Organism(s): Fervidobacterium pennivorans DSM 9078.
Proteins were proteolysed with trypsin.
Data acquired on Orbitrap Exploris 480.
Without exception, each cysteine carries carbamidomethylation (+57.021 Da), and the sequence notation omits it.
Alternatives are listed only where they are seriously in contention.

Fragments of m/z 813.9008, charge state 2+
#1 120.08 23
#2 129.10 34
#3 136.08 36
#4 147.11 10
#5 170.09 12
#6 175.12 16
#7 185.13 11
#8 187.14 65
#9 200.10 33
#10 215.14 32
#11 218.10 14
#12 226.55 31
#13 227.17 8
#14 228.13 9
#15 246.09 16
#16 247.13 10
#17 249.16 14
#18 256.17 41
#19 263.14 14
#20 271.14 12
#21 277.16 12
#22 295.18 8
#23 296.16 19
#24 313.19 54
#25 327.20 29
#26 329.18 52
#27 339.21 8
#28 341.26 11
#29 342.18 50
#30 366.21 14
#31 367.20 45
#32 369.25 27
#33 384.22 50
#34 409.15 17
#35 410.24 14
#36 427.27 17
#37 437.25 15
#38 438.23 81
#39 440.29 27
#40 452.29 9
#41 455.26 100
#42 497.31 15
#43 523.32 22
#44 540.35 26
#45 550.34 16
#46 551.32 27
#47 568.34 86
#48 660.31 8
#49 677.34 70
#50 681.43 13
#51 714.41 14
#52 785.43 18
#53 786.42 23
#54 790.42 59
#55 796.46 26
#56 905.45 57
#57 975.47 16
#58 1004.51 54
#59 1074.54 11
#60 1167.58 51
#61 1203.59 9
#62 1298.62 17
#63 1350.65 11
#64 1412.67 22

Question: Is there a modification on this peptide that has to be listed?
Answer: The answer is no.

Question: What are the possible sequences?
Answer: TINMYVDLPQNYR, firm, 99%

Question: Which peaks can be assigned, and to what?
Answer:
  677.34 y5
  187.14 a2
  790.42 y6
  905.45 y7
  1004.51 y8
  329.18 b3
  1167.58 y9
  136.08 imm(Y)
  215.14 b2
  1412.67 y11
  409.15 NMY internal
  1298.62 y10
  175.12 y1
  660.31 y5-17
  339.21 LPQ internal

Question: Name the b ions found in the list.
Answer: b2 and b3.

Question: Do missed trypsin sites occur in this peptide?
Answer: No, none.

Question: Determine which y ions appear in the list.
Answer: y1, y5, y6, y7, y8, y9, y10 and y11.

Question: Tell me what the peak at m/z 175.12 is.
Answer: It is y1 at m/z 175.12: the last residue (R), charge 1+.